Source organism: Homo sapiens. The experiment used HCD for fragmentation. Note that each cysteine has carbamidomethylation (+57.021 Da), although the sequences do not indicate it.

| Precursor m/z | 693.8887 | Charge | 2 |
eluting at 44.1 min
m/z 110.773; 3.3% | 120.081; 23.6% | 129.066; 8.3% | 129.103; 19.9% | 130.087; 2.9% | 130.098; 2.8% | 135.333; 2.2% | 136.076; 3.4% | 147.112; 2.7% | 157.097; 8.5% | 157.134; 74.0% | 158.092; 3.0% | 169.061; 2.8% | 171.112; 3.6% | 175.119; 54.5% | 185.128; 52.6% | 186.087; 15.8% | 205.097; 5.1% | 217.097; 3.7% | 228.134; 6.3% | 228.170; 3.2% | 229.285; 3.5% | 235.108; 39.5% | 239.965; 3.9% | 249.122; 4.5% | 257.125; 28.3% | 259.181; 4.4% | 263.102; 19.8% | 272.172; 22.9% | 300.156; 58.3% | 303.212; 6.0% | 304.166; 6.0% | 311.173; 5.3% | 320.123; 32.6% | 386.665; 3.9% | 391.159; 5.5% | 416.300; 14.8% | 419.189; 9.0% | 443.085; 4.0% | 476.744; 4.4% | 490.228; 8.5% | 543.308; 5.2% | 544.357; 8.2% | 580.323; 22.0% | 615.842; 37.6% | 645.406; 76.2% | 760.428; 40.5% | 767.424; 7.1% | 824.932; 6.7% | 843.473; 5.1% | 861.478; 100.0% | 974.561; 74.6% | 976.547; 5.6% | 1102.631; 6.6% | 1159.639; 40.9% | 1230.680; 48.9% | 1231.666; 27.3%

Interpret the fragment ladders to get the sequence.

The precursor sits at m/z 693.8887 with charge 2+, so the neutral mass is 1385.763 Da.

We read the y series from the C-terminus, starting from water plus a proton (19.018):
y1 175.119: +156.101 = R
y2 303.212: +128.093 = K
y3 416.300: +113.088 = L/I
y4 544.357: +128.057 = Q
y5 645.406: +101.049 = T
y6 760.428: +115.022 = D
y7 861.478: +101.050 = T
y8 974.561: +113.083 = L/I
y9 1102.631: +128.070 = Q
y10 1159.639: +57.008 = G
y11 1230.680: +71.041 = A
From the end of the y ladder to the whole peptide (MH+): 156.09 = a gap that could be R, or G + V

Starting from a proton (1.007), the b series reads from the N-terminus:
b? 157.097: +156.090 = a gap that could be R, or G + V
b? 228.134: +71.037 = A

What the steps support is {156.090}AGQLTDTQLKR; they leave the rest open. L stands for leucine or isoleucine, which have the same mass.

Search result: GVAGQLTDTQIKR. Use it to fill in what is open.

- GV: calculated 156.090, observed 156.090
Calculated mass 1385.763 Da; observed 1385.763 Da.

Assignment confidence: 0.99
Ions assigned:
861.478,y7
645.406,y5
974.561,y8
175.119,y1
1230.680,y11
1159.639,y10
760.428,y6
615.842,y11++
257.125,int. AGQ
580.323,y10++
129.103,a2
186.087,int. GQ
416.300,y3
157.097,b2
129.066,int. AG
544.357,y4
1102.631,y9
228.134,b3
303.212,y2
543.308,y9-NH3++
843.473,y7-H2O
171.112,int. VA
158.092,y1-NH3